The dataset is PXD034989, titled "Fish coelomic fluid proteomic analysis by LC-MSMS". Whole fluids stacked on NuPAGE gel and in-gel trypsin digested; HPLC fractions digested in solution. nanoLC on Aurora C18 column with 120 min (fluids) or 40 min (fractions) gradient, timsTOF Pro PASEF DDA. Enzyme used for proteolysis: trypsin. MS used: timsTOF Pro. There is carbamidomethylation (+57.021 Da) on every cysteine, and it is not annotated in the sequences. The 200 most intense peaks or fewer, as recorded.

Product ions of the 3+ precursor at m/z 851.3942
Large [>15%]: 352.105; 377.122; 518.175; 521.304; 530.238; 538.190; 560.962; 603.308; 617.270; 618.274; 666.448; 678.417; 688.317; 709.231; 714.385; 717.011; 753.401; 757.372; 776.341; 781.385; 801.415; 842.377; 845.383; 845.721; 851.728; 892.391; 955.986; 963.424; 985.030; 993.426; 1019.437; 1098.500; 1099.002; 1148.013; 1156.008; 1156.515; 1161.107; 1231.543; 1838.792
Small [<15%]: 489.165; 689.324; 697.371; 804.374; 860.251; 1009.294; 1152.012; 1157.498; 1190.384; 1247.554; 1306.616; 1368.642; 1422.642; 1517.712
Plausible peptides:
* QIDPIFGTMEDFDELLASMHDK (confidence 90%)
Formula: C112H170N26O38S2; Theoretical neutral mass: 2551.1611 Da; Mass error: -0.1 ppm; Bond coverage: 8 of 21; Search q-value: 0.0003
Labelled peaks: y17(2+) at 993.426 | y16 at 1838.792 | y4 at 530.238 | y20(2+) at 1156.008 | parent-H2O(3+) at 845.383 | parent-H2O(3+) 13C at 845.721 | y6 at 688.317 | y20(2+) 13C at 1156.515 | y5 at 617.270 | b7-H2O at 753.401 | y5 13C at 618.274 | b6 at 714.385 | y19(2+) at 1098.500 | y6 13C at 689.324 | b11 at 1247.554